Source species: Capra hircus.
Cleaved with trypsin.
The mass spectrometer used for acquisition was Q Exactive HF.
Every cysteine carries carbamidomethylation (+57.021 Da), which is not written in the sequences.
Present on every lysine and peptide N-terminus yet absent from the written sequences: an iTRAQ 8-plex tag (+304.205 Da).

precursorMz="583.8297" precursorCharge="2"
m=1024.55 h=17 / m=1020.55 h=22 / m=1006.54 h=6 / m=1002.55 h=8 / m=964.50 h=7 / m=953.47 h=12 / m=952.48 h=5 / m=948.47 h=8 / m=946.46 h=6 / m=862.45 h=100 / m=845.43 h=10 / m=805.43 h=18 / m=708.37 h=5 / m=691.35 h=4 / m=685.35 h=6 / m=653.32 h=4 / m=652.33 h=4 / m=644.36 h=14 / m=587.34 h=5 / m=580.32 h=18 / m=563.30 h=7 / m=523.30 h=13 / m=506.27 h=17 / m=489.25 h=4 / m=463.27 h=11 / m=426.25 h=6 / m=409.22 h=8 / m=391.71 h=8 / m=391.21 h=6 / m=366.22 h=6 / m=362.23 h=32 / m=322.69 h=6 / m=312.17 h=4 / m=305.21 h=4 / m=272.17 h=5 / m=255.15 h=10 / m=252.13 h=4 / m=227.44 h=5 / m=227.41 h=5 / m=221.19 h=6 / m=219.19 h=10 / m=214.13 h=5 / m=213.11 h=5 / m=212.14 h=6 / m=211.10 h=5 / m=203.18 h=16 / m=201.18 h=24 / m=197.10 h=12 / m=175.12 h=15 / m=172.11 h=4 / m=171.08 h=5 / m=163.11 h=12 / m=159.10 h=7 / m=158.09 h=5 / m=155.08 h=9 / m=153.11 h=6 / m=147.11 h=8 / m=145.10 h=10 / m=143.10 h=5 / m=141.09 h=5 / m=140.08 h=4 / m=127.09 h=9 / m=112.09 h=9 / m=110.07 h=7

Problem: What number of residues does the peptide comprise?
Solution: Length: 9 residues.

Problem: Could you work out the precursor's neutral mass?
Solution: The m/z less the proton mass (1.00728), all multiplied by 2, is 1165.645 Da.

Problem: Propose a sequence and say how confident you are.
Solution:
1. GPQGPPGPR, confident

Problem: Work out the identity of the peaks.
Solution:
  112.09 imm(R-NH3)
  158.09 y1-NH3
  175.12 y1
  252.13 int GPP
  255.15 y2-NH3
  272.17 y2
  312.17 y3-NH3
  362.23 b1
  409.22 y4-NH3
  426.25 y4
  506.27 y5-NH3
  523.30 y5
  563.30 y6-NH3
  580.32 y6
  587.34 b3
  644.36 b4
  691.35 y7-NH3
  708.37 y7
  805.43 y8

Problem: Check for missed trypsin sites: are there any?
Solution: The peptide contains none.